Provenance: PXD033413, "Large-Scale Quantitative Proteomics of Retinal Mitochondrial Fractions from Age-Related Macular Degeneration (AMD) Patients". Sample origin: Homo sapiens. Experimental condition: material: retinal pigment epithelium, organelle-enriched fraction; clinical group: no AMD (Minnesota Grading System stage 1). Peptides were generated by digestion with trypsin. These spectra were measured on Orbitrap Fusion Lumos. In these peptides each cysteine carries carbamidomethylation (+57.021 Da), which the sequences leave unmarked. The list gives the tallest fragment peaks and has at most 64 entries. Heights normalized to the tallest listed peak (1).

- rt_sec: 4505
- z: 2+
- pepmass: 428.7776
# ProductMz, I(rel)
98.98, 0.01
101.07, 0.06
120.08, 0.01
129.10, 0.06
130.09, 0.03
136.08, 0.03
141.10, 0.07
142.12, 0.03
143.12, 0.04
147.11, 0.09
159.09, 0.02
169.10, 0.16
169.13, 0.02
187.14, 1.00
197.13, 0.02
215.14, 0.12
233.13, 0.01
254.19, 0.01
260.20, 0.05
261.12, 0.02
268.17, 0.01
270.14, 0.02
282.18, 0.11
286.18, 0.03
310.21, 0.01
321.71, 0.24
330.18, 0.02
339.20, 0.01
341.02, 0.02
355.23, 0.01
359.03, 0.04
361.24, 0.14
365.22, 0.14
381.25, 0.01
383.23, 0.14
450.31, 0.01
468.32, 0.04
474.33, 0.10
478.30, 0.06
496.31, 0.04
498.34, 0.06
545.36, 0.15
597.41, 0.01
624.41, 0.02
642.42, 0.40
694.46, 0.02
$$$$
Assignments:
* 147.11 = y1
* 260.20 = y2
* 474.33 = y4
* 169.10 = b2
* 270.14 = b3
* 383.23 = b4
* 129.10 = y1-H2O
* 130.09 = y1-NH3
* 365.22 = b4-H2O
* 141.10 = a2
* 355.23 = a4
Best hit: APTLTLLK
Estimated confidence: moderate, 75%
Close rivals: APTLLTLK (very weak, 25%)
Observed mass: 855.541 Da